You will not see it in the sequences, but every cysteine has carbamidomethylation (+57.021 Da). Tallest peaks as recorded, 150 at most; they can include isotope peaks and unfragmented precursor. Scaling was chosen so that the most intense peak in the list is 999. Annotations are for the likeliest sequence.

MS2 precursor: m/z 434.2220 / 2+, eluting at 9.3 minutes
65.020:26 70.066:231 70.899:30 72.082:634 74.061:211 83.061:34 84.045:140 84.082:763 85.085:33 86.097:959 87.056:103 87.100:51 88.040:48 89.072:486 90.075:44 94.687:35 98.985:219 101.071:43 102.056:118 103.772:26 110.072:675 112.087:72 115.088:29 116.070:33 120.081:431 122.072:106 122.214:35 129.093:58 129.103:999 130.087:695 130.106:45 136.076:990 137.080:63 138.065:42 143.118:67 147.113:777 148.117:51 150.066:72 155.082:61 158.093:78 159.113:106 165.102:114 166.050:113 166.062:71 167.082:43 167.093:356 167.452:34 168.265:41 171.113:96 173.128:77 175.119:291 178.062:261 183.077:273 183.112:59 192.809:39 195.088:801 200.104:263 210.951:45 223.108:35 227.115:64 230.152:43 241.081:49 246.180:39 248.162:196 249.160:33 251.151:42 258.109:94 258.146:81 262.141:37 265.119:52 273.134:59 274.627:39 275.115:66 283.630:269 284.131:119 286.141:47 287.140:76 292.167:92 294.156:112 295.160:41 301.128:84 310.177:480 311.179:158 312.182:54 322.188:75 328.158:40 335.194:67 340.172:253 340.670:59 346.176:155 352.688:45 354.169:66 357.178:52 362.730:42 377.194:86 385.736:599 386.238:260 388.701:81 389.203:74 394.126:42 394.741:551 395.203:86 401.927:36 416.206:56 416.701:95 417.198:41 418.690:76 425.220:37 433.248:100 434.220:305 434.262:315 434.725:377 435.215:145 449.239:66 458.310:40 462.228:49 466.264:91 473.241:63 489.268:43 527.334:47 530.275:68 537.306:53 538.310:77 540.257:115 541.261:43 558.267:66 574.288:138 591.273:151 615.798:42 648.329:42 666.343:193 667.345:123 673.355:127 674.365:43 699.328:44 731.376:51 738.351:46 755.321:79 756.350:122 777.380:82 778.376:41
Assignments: 147.11 y1 +K, 310.18 y2 +Y, 473.24 y3 +Y, 574.29 y4 +T, 673.36 y5 +V, 195.09 b2 +GH, 294.16 b3 +V, 395.20 b4 +T, 558.27 b5 +Y, 129.10 y1-H2O, 130.09 y1-NH3, 292.17 y2-H2O, 377.19 b4-H2O, 540.26 b5-H2O, 167.09 a2, 530.28 a5, 425.22 p-H2O++, 434.22 p++, 72.08 Imm-V, 74.06 Imm-T, 84.08 Imm-K-NH3, 110.07 Imm-H, 136.08 Imm-Y, 85.09 Imm-K-NH3 isotope, 130.11 y1-H2O isotope, 137.08 Imm-Y isotope, 148.12 y1 isotope, 295.16 b3 isotope, 311.18 y2 isotope, 312.18 y2 2nd isotope, 541.26 b5-H2O isotope, 674.37 y5 isotope
Possible identities:
* GHVTYYK (99%)
Calculated mass: 866.4287 Da
Precursor mass error: +0.9 ppm
Bond coverage: 5 of 6
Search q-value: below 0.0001
Stretches of unproven order: G1-H2

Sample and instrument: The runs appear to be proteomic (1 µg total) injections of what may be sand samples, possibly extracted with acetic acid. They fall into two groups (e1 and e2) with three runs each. The protease used was trypsin. Spectra were acquired by HCD fragmentation.